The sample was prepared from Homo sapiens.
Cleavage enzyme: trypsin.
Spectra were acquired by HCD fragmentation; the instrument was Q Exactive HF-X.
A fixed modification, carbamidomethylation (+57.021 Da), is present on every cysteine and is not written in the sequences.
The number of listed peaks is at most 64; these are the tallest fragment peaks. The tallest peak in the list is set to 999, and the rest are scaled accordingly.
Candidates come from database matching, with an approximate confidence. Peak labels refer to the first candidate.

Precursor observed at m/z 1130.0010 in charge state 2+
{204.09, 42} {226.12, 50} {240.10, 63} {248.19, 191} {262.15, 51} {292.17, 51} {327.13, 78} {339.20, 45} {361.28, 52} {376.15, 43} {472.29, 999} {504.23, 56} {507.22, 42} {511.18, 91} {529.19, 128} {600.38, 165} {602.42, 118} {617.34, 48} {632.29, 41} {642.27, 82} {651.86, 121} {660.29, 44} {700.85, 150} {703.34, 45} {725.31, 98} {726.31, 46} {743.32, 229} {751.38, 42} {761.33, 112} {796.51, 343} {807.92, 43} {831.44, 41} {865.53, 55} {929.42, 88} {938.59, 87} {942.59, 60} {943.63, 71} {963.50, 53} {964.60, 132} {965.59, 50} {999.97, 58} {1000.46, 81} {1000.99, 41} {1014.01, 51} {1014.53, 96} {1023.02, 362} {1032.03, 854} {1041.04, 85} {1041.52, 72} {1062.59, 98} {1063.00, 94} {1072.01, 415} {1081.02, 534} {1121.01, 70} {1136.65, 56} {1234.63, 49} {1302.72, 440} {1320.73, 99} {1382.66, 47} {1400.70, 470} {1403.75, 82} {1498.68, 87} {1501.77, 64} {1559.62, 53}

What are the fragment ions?
262.15 [y2 +SR], 472.29 [y4 +PL], 600.38 [y5 +K], 796.51 [y7 +PV], 963.50 [y8 +S[Phospho]], 1062.59 [y9 +V], 1234.63 [y11 +GD], 1498.68 [y13 +PS[Phospho]], 660.29 [b6], 761.33 [b7 +T], 865.53 [y8-H3PO4], 964.60 [y9-H3PO4], 1136.65 [y11-H3PO4], 1400.70 [y13-H3PO4], 700.85 [y13-H3PO4++], 751.38 [y14-H3PO4++], 807.92 [y15-H3PO4++], 240.10 [b2-H2O], 327.13 [b3-H2O], 529.19 [b5-H2O], 642.27 [b6-H2O], 743.32 [b7-H2O], 632.29 [a6], 1081.02 [p-H3PO4++], 1121.01 [p-H2O++]

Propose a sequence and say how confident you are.
EQSSDLTPS[Phospho]GDVS[Phospho]PVKPLSR, probability 99%

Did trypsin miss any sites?
None present.

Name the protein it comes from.
Microprocessor complex subunit DGCR8 (DGCR8, Q8WYQ5), residues 365 to 384.

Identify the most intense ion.
It is y4 at m/z 472.29: the last 4 residues (PLSR), charge 1+.

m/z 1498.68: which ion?
m/z 1498.68 is labelled y13, which refers to the last 13 residues (PSGDVSPVKPLSR), charge 1+.